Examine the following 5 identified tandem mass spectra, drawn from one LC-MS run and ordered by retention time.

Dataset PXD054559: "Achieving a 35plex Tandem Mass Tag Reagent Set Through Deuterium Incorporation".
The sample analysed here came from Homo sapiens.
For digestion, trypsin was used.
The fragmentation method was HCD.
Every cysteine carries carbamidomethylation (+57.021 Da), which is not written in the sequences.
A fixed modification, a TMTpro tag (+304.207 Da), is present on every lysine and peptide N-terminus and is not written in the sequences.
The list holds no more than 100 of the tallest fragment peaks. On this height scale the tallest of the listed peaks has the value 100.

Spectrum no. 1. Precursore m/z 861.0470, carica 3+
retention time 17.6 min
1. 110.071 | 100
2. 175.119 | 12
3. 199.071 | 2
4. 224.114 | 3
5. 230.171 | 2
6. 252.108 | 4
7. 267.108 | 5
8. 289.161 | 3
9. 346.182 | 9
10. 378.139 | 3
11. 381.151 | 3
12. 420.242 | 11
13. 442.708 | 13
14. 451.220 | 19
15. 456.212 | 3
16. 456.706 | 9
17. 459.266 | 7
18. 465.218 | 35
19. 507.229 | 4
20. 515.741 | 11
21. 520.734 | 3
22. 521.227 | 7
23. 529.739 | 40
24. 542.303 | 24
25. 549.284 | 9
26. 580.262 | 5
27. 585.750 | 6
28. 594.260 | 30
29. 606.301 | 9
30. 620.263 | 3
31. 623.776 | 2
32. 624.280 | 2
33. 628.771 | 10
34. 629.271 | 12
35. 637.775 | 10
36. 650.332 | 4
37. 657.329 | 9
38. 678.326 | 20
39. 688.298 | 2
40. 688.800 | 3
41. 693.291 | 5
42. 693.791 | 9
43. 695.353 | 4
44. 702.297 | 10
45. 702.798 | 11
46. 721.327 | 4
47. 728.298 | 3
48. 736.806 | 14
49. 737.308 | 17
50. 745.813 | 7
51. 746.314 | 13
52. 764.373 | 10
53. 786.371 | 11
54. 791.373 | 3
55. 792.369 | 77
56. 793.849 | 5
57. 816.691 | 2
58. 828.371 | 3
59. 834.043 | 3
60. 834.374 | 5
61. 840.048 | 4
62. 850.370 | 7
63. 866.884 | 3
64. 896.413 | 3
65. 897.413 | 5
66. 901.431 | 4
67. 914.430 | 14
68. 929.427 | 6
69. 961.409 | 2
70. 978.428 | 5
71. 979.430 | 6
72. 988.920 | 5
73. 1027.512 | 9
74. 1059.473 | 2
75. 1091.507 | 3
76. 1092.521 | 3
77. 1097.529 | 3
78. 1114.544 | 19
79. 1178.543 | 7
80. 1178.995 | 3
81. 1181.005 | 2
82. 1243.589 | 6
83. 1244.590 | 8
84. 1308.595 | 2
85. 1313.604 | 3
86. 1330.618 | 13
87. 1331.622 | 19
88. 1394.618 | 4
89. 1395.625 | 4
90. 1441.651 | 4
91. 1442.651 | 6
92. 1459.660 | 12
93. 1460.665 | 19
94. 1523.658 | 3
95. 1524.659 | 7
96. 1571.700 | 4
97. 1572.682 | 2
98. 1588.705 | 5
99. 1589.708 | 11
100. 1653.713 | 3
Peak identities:
mz,ion
175.119,y1
289.161,y2
346.182,y3
459.266,y4
606.301,y5
721.327,y6
850.370,y7
978.428,y8
1091.507,y9
1178.543,y10
1394.618,y12
1523.658,y13
420.242,b1
549.284,b2
678.326,b3
792.369,b4
929.427,b5
465.218,b5²⁺
529.739,b6²⁺
594.260,b7²⁺
637.775,b8²⁺
702.297,b9²⁺
745.813,b10²⁺
542.303,y5-CH4SO
657.329,y6-CH4SO
786.371,y7-CH4SO
914.430,y8-CH4SO
961.409,y8-NH3
1027.512,y9-CH4SO
1114.544,y10-CH4SO
1243.589,y11-CH4SO
1330.618,y12-CH4SO
1459.660,y13-CH4SO
1588.705,y14-CH4SO
456.212,b5-H2O²⁺
456.706,b5-NH3²⁺
520.734,b6-H2O²⁺
521.227,b6-NH3²⁺
585.750,b7-NH3²⁺
628.771,b8-H2O²⁺
693.291,b9-H2O²⁺
736.806,b10-H2O²⁺
650.332,a3
764.373,a4
901.431,a5
224.114,internal-NH-CO
252.108,internal-NH
267.108,internal-HE
381.151,internal-ENH
110.071,imm. H
629.271,b8-H2O²⁺ 13C
693.791,b9-H2O²⁺ 13C
702.798,b9²⁺ 13C
737.308,b10-H2O²⁺ 13C
746.314,b10²⁺ 13C
979.430,y8 13C
1244.590,y11-CH4SO 13C
1331.622,y12-CH4SO 13C
1395.625,y12 13C
1460.665,y13-CH4SO 13C
Leading candidate: DEENHEESESLQEDM(ox)LGNR
Probability: 99%
Protein's organism: Homo sapiens; Observed mass: 2580.119 Da; Order taken from the database: none

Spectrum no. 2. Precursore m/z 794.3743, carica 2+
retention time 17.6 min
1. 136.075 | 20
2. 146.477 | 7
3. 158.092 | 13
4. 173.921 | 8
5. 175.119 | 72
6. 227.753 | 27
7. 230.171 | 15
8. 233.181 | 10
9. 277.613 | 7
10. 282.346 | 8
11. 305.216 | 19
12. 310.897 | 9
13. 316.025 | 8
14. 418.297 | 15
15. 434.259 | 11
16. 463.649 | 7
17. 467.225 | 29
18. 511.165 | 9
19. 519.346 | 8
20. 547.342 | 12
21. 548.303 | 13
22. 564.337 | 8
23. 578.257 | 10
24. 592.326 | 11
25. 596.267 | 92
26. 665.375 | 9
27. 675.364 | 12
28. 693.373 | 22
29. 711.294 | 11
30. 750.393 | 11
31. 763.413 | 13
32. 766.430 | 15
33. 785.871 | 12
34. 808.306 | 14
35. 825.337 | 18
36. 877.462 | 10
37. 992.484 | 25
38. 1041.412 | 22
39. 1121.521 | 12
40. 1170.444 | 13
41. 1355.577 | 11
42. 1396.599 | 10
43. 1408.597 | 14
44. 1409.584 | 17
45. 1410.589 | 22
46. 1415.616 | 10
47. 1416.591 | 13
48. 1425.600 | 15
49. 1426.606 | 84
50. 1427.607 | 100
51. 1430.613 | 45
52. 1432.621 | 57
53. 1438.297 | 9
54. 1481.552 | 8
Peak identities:
mz,ion
175.119,y1
467.225,y3
596.267,y4
711.294,y5
825.337,y6
1041.412,y8
1170.444,y9
418.297,b1
547.342,b2
763.413,b4
877.462,b5
992.484,b6
1121.521,b7
158.092,y1-NH3
578.257,y4-H2O
808.306,y6-NH3
1396.599,b9-NH3
519.346,a2
136.075,imm. Y
305.216,tag ion
Leading candidate: LESENDEYER
Probability: 99%
Protein's organism: Homo sapiens; Observed mass: 1586.734 Da; Order taken from the database: S3-E4, Y8-E9

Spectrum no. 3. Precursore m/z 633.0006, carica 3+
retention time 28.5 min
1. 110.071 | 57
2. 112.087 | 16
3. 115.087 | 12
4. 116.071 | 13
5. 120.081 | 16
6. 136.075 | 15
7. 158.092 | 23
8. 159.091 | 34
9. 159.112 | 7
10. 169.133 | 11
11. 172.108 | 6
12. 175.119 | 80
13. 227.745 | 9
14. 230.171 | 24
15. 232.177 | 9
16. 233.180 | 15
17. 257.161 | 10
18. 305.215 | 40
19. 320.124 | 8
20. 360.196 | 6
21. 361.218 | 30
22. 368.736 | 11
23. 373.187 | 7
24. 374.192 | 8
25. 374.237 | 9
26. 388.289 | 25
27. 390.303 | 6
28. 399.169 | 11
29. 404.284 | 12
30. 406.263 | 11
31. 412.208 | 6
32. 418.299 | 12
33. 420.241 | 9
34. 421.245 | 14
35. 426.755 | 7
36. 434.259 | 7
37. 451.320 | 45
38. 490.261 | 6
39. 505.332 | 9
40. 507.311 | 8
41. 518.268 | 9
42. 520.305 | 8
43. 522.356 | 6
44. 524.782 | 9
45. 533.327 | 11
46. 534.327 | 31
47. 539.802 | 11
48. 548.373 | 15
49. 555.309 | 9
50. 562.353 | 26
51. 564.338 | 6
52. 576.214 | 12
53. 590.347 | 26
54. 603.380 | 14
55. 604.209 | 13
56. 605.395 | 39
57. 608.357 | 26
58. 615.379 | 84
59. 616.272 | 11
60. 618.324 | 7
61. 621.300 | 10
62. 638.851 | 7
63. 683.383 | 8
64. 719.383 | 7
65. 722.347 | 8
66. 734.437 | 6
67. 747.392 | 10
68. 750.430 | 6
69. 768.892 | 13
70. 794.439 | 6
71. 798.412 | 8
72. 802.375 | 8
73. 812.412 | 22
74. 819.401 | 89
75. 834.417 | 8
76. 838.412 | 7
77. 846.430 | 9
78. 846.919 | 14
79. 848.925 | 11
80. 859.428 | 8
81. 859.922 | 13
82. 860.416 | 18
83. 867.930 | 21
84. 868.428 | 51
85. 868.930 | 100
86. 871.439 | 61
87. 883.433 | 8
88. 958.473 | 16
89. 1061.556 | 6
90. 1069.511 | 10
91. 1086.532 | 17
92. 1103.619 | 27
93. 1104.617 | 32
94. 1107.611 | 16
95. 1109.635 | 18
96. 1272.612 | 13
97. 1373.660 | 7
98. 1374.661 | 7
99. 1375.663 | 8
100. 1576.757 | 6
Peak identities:
mz,ion
175.119,y1
361.218,y3
490.261,y4
621.300,y5
722.347,y6
819.401,y7
406.263,b1
507.311,b2
608.357,b3
794.439,b4
539.802,b6²⁺
638.851,b8²⁺
768.892,b10²⁺
812.412,b11²⁺
158.092,y1-NH3
257.161,y2-NH3
172.108,y3-H2O²⁺
802.375,y7-NH3
958.473,y8-NH3
1086.532,y9-NH3
1272.612,y10-NH3
1373.660,y11-NH3
590.347,b3-H2O
1061.556,b6-NH3
112.087,imm. R-NH3
159.091,imm. W
305.215,tag ion
1374.661,y11-NH3 13C
1375.663,y11-NH3 13C2
Leading candidate: TTTWQRPTMESVR
Probability: 99%
Protein's organism: Homo sapiens; Observed mass: 1895.980 Da; Order taken from the database: Q5-R6

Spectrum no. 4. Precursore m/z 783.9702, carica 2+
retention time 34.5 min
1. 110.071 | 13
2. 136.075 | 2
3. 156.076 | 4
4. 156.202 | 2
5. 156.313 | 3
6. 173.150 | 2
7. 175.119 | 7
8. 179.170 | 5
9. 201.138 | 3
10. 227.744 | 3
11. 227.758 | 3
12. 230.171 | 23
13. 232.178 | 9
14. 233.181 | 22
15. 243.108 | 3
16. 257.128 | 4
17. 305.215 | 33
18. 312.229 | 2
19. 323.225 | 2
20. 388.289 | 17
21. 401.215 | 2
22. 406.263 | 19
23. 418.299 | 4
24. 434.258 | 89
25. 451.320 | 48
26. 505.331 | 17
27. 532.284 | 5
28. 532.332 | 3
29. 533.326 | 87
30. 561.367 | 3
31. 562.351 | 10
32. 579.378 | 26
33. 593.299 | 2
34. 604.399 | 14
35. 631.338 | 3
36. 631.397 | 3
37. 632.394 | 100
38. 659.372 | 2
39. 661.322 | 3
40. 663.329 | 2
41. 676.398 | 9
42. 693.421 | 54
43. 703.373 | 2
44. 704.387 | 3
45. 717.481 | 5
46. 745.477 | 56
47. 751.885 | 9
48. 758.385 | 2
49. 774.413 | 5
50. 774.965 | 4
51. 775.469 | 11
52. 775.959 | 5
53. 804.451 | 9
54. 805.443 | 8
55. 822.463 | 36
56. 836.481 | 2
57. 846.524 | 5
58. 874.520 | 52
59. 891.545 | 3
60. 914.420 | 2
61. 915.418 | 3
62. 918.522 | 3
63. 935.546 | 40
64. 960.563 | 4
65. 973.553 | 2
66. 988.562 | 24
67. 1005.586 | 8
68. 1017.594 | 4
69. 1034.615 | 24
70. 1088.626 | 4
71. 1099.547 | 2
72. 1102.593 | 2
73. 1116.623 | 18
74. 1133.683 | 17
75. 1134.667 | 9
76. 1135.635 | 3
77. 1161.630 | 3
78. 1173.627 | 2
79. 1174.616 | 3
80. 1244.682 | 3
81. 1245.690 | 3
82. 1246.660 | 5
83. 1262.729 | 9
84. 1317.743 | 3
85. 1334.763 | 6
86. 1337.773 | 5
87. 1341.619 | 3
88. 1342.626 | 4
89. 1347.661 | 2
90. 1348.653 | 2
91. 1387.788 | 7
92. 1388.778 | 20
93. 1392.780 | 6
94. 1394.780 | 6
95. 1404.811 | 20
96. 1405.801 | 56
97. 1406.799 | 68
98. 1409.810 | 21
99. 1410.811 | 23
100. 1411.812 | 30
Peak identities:
mz,ion
451.320,y1
579.378,y2
693.421,y3
822.463,y4
935.546,y5
1034.615,y6
1133.683,y7
434.258,b1
533.326,b2
632.394,b3
745.477,b4
874.520,b5
988.562,b6
1116.623,b7
561.367,y2-H2O
562.351,y2-NH3
676.398,y3-NH3
804.451,y4-H2O
805.443,y4-NH3
918.522,y5-NH3
1017.594,y6-NH3
406.263,a1
505.331,a2
604.399,a3
717.481,a4
846.524,a5
960.563,a6
1088.626,a7
774.965,prec-H2O²⁺
243.108,internal-NQ
312.229,internal-VVL
305.215,tag ion
Leading candidate: EVVLENQK
Probability: 99%
Protein's organism: Homo sapiens; Observed mass: 1565.926 Da; Order taken from the database: none

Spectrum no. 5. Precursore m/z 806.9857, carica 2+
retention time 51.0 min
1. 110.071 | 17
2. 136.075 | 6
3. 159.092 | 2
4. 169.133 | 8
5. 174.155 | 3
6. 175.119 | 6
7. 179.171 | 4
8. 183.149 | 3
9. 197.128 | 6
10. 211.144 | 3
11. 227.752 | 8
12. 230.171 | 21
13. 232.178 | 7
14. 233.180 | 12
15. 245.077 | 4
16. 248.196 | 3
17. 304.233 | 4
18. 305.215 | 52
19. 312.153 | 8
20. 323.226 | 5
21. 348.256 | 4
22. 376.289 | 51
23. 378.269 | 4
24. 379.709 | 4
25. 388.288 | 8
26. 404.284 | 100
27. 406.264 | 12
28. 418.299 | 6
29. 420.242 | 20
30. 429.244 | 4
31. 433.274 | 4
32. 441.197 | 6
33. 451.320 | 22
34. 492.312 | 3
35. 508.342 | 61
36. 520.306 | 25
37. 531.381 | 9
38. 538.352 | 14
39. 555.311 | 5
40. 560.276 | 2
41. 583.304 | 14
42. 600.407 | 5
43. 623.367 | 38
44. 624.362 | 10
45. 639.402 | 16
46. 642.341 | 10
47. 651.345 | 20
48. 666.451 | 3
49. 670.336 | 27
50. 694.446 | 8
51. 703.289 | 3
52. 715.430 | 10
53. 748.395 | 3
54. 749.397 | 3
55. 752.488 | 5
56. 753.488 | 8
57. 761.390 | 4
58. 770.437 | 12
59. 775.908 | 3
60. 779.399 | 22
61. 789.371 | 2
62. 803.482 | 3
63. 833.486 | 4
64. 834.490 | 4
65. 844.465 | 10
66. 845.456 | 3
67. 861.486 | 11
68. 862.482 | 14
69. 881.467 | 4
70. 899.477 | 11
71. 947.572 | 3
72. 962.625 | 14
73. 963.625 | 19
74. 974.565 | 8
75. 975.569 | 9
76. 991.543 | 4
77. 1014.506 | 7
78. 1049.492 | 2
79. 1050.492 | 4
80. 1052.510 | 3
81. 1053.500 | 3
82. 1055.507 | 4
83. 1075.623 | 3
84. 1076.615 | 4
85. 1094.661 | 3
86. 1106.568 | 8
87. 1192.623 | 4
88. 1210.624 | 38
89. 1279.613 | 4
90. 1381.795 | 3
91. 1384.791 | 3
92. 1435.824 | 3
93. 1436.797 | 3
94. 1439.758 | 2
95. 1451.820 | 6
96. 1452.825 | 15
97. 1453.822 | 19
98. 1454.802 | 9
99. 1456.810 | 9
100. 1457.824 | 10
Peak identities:
mz,ion
451.320,y1
538.352,y2
639.402,y3
752.488,y4
962.625,y6
406.264,b1
520.306,b2
651.345,b3
748.395,b4
861.486,b5
974.565,b6
1075.623,b7
844.465,b5-NH3
378.269,a1
492.312,a2
833.486,a5
305.215,tag ion
975.569,b6 13C
Leading candidate: TNMPIITSK
Probability: 99%
Protein's organism: Homo sapiens; Observed mass: 1611.957 Da; Order taken from the database: none